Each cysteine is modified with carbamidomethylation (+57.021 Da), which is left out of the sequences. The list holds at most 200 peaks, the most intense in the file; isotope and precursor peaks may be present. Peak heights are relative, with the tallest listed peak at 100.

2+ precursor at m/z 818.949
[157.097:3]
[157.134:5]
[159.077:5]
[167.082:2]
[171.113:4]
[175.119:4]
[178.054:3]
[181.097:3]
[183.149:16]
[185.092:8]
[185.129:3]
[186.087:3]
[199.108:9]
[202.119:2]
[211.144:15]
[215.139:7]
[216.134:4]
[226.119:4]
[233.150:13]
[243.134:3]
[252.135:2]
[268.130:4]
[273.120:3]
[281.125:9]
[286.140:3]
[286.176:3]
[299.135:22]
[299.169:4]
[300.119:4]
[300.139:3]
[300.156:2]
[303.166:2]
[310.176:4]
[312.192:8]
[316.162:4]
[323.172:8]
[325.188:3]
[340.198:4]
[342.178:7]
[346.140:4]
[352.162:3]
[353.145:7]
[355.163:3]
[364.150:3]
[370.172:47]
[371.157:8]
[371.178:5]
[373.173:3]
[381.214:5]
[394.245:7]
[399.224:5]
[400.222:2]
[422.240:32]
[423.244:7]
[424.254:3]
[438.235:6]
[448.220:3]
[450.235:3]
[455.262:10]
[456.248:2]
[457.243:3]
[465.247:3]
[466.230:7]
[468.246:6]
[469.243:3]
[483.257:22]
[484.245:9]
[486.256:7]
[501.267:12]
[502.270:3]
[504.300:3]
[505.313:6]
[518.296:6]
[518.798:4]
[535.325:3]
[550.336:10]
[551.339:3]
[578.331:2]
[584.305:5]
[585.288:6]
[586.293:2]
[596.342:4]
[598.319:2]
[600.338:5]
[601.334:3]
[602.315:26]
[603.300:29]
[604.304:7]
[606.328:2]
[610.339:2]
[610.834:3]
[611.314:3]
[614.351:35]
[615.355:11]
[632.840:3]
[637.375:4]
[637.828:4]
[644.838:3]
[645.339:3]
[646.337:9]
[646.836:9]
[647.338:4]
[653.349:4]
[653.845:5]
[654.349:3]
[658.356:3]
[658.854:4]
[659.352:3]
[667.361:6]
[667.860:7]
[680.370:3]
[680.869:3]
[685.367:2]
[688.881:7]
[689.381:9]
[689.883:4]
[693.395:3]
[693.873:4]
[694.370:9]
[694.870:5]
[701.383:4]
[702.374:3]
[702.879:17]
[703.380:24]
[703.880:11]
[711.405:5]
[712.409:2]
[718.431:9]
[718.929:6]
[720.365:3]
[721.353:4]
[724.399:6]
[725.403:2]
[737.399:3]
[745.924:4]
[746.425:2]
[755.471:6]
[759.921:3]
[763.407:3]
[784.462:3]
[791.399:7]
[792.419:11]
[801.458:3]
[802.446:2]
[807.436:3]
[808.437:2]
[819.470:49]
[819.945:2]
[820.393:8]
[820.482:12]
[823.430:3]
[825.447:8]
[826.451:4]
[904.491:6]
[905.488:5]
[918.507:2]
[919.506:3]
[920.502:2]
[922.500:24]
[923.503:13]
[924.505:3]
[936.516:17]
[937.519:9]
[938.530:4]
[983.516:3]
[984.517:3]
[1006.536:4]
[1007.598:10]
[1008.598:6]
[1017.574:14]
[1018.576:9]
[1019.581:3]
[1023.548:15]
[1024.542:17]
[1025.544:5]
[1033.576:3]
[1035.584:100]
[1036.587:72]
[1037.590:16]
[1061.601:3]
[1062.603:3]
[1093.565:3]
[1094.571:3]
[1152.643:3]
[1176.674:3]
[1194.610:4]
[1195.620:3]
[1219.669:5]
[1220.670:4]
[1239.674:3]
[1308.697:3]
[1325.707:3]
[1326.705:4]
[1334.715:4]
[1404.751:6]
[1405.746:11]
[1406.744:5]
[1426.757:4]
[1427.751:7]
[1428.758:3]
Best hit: LPTSSKPPGAVPSNALT [99%]
PTMs: none; Calculated mass: 1635.8832 Da; Share of listed intensity explained: 55%; Cleavages seen: 11 of 16; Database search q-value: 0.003; Peptide ends: one end was not made by the enzyme; Order not fixed by the main ion series: L1-P2, P8-A10, P12-S13, L16-T17
Explained peaks: 183.149 (a2), 211.144 (b2), 215.139 (y2-H2O), 226.119 (internal-PGA), 233.150 (y2), 252.135 (internal-PPG), 268.130 (internal-PTS-H2O), 273.120 (internal-SNA), 281.125 (internal-PSN-H2O), 286.140 (internal-PTS), 286.176 (y3-H2O), 299.135 (internal-PSN), 299.169 (internal-NAL), 300.139 (internal-PSN 13C), 303.166 (internal-SSK), 312.192 (b3), 323.172 (internal-PPGA), 325.188 (internal-PGAV), 370.172 (internal-PSNA), 371.178 (internal-PSNA 13C), 373.173 (internal-PTSS), 381.214 (b4-H2O), 399.224 (b4), 400.222 (y4-H2O), 422.240 (internal-PPGAV), 423.244 (internal-PPGAV 13C), 468.246 (b5-H2O), 483.257 (internal-PSNAL), 486.256 (b5), 501.267 (internal-PTSSK), 502.270 (internal-PTSSK 13C), 518.296 (b11^2), 518.798 (b11^2 13C), 584.305 (y6-H2O), 585.288 (y6-NH3), 586.293 (y6-NH3 13C), 596.342 (b6-H2O), 598.319 (internal-PTSSKP), 601.334 (b13-H2O^2), 602.315 (y6), 610.339 (b13^2), 610.834 (y13-H2O^2), 614.351 (b6), 615.355 (b6 13C), 658.356 (b14-H2O^2), 658.854 (b14-H2O^2 13C), 659.352 (b14-H2O^2 13C2), 667.361 (b14^2), 667.860 (b14^2 13C), 693.395 (b7-H2O), 693.873 (b15-H2O^2), 701.383 (y7), 702.879 (b15^2), 703.380 (b15^2 13C), 703.880 (b15^2 13C2), 711.405 (b7), 712.409 (b7 13C), 918.507 (b10-H2O), 936.516 (b10), 937.519 (b10 13C), 938.530 (b10 13C2), 1017.574 (b11-H2O), 1018.576 (b11-H2O 13C), 1019.581 (b11-H2O 13C2), 1023.548 (y11), 1024.542 (y11 13C), 1025.544 (y11 13C2), 1035.584 (b11), 1036.587 (b11 13C), 1037.590 (b11 13C2), 1219.669 (b13), 1220.670 (b13 13C), 1325.707 (y14), 1326.705 (y14 13C), 1404.751 (b15), 1426.757 (y15)

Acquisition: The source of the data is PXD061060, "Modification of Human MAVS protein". Source organism: Homo sapiens. Cleaved with trypsin. Fragmentation: HCD; instrument: Orbitrap Exploris 480.